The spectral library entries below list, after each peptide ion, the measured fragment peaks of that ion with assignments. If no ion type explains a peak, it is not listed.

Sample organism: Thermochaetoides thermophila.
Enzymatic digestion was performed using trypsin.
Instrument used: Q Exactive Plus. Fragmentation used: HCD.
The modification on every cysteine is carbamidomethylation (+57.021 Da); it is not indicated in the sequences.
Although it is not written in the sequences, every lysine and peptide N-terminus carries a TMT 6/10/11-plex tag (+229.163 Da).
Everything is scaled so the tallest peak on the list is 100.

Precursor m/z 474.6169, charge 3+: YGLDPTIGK
[171.1124] 6 [int(GL)]
[181.0967] 5 [int(PT-H2O)]
[199.1074] 3 [int(PT)]
[230.1697] 10 [cleaved tag]
[273.6933] 1 [y3++]
[365.2374] 2 [a1]
[372.7435] 1 [y5++]
[376.2747] 10 [y1]
[393.2326] 5 [b1]
[433.2960] 100 [y2]
[450.2538] 13 [b2]
[468.6135] 1 [prec-H2O+++]
[535.3433] 6 [a3]
[546.3801] 34 [y3]
[563.3378] 18 [b3]
[629.4179] 1 [y4-H2O]
[647.4282] 9 [y4]
[678.3649] 100 [b4]
[726.4706] 1 [y5-H2O]
[744.4817] 2 [y5]
[775.4183] 3 [b5]
[848.4707] 5 [a6]
[858.4548] 17 [b6-H2O]
[876.4652] 11 [b6]
Estimated confidence: 99%